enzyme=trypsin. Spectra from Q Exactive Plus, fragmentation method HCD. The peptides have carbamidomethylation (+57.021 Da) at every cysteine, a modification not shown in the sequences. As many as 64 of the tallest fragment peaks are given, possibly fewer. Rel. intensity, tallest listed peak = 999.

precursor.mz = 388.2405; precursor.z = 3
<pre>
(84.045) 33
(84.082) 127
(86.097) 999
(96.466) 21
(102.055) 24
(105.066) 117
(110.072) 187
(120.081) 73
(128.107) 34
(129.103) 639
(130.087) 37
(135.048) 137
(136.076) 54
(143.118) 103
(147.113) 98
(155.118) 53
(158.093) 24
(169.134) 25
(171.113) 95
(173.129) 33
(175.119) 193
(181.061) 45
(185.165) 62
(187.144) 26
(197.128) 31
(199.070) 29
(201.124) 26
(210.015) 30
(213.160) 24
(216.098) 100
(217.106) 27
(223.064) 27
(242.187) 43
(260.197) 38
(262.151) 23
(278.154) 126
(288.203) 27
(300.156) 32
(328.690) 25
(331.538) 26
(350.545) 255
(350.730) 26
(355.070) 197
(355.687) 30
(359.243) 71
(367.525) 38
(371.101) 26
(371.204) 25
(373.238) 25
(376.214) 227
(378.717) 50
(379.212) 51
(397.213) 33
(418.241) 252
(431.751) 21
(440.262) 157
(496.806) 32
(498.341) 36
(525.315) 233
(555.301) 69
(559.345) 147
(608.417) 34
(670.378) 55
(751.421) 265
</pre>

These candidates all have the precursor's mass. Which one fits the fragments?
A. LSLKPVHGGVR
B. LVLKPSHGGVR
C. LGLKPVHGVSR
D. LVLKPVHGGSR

C
The counts of b and y ions that match are 3 for A, 3 for B, 13 for C and 4 for D.

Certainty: near certain, 99%
Peak labels: 175.12 is y1, 262.15 is y2, 418.24 is y4, 555.30 is y5, 278.15 is y5^2+, 751.42 is y7, 376.21 is y7^2+, 440.26 is y8^2+, 496.81 is y9^2+, 331.54 is y9^3+, 525.32 is y10^2+, 350.55 is y10^3+, 171.11 is b2, 608.42 is b6, 373.24 is b7^2+, 158.09 is y1-17, 431.75 is y8-17^2+, 143.12 is a2, 169.13 is PV-28 internal, 197.13 is PV internal, 242.19 is LK internal, 84.08 is imm K-17, 86.10 is imm L/I, 110.07 is imm H